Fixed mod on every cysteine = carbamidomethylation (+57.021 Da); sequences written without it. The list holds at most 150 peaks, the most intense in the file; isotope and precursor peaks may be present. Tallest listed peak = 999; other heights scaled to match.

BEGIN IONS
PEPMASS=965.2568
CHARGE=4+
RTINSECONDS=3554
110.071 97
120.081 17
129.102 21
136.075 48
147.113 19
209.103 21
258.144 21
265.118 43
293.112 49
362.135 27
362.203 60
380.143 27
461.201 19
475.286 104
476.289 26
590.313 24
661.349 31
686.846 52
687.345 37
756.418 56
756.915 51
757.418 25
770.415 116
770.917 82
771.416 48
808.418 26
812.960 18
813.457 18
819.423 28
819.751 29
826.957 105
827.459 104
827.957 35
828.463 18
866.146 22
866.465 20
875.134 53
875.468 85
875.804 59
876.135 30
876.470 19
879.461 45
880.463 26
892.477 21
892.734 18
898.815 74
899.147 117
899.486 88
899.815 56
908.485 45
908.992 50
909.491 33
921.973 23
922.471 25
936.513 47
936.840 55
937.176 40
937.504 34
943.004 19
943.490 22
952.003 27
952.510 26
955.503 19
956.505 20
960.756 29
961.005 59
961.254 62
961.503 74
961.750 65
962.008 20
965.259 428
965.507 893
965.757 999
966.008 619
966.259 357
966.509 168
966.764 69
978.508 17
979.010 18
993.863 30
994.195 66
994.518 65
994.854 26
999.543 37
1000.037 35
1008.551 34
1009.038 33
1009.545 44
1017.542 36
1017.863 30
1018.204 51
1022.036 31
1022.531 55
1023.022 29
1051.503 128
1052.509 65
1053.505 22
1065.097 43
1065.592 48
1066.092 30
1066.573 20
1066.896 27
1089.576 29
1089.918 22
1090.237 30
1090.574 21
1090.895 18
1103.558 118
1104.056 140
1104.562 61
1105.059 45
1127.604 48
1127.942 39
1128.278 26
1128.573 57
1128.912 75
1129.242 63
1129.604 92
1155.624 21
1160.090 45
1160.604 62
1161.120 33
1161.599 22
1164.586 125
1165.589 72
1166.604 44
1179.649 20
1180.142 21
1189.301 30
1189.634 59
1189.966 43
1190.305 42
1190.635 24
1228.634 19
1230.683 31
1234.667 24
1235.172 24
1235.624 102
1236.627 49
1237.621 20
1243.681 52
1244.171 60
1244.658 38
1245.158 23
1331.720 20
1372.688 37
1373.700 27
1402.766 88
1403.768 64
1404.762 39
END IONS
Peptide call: YESVLQLGRALTAHLYSLLQTQHALGDAFADLSQK, probability 99%
Chemical formula: C173H273N47O53; Monoisotopic mass: 3857.0112 Da; Explained intensity: 82%; Bonds covered: 24 of 34; Source protein: Arfaptin-2 (ARFIP2, P53365); Protein's organism: Homo sapiens; Neutral mass: 3856.998 Da; Order not shown by the fragments: Y1-E2, V4-L5, Q6-L11, Q20-T21, G26-D27, S33-Q34
What each peak is: p++++ 13C2 965.76, p++++ 13C 965.51, p++++ 13C3 966.01, p++++ 965.26, y20++ 13C 1104.06, y10 1051.50, y11 1164.59, y20++ 1103.56, b24+++ 13C 899.15, b14++ 770.42, b15++ 826.96, y4 475.29, b15++ 13C 827.46, y12 1235.62, H immonium 110.07, b24+++ 13C2 899.49, b13 1402.77, b23+++ 13C 875.47, b14++ 13C 770.92, b31+++ 13C 1128.91, b24+++ 898.82, p-NH3++++ 13C2 961.50, y11 13C 1165.59, b27+++ 13C 994.20, y10 13C 1052.51, p-NH3++++ 13C3 961.75, b13 13C 1403.77, b31+++ 13C2 1129.24, p-NH3++++ 13C 961.25, y20++ 13C2 1104.56, y3 362.20, y33+++ 13C 1189.63, p-NH3++++ 961.01, b23+++ 13C2 875.80, b31+++ 1128.57, b24+++ 13C3 899.82, b25+++ 13C 936.84, y19++ 13C 1022.53, b23+++ 875.13, b22++ 1243.68, y13++ 686.85, b16++ 13C 908.99, b2 293.11, y12 13C 1236.63, b19++ 13C 1065.59, Y immonium 136.08, b14++ 13C2 771.42, b25+++ 936.51, y8 879.46, y20++ 13C3 1105.06, b16++ 908.49, y21++ 1160.09, y33+++ 13C2 1189.97, b19++ 1065.10, a2 265.12, y33+++ 13C3 1190.31, b25+++ 13C2 937.18, b13 13C2 1404.76, y13++ 13C 687.35, b18-H2O++ 999.54, y13 1372.69, b28+++ 1017.54, b18-H2O++ 13C 1000.04, b15++ 13C2 827.96, b18++ 1008.55, b25+++ 13C3 937.50, b16++ 13C2 909.49, y19++ 1022.04, y6 661.35, b11 1230.68, b19++ 13C2 1066.09, b30+++ 1090.24, b23+++ 13C3 876.14, b27+++ 993.86, y33+++ 1189.30, p-H2O++++ 960.76, y22+++ 13C 819.75, y30+++ 1089.58, y22+++ 819.42, b17++ 952.00, b3-H2O 362.14, y13 13C 1373.70, b3 380.14, y4 13C 476.29, y7 808.42, y8 13C 880.46, b17++ 13C 952.51, y17++ 13C 922.47, b22-H2O++ 1234.67, y5 590.31, b22-H2O++ 13C 1235.17, y17++ 921.97, b17-NH3++ 943.49, y10 13C2 1053.51, y30+++ 13C 1089.92, y1-H2O 129.10, int. AH 209.10, y2-NH3 258.14, b30+++ 13C 1090.57, b21++ 13C 1180.14, b12 1331.72, b29+++ 1066.57, y12 13C2 1237.62, b21++ 1179.65, y1 147.11, b4-H2O 461.20, b17-H2O++ 943.00, y22++ 1228.63, y18++ 13C 979.01, b15++ 13C3 828.46, y18++ 978.51, F immonium 120.08

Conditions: Source organism: Homo sapiens. Peptides were generated by digestion with trypsin. The spectra were recorded with HCD fragmentation.